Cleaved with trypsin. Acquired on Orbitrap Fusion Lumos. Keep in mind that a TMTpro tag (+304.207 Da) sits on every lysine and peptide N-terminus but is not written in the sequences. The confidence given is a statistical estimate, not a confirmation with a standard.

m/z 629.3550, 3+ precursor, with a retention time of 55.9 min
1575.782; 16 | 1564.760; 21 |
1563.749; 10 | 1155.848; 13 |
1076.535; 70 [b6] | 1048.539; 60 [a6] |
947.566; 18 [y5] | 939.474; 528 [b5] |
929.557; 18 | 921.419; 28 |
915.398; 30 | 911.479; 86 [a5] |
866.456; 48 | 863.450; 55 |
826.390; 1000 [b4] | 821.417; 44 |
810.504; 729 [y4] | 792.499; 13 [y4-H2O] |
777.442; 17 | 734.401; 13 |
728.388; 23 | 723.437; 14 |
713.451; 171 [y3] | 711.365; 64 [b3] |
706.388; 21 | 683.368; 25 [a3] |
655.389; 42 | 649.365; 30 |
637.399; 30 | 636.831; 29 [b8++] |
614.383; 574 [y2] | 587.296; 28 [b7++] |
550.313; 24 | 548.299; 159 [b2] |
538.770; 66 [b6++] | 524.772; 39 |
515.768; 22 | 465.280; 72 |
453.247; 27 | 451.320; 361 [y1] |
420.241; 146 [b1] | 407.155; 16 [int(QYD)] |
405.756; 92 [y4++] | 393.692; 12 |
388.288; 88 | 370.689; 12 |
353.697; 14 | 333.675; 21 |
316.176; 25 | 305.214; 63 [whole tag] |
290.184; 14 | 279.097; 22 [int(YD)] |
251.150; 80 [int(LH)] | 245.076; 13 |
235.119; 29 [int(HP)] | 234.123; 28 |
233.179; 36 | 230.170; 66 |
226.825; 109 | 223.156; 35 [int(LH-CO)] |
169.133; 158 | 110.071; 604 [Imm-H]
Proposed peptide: DQYDLHPVYK (prob. 0.90)
PTMs: only the fixed ones; Chemical formula: C75[13C]14H134N16[15N]4O24; Calculated monoisotopic mass: 1885.0231 Da; Error: +10.6 ppm; Explained intensity: 80%; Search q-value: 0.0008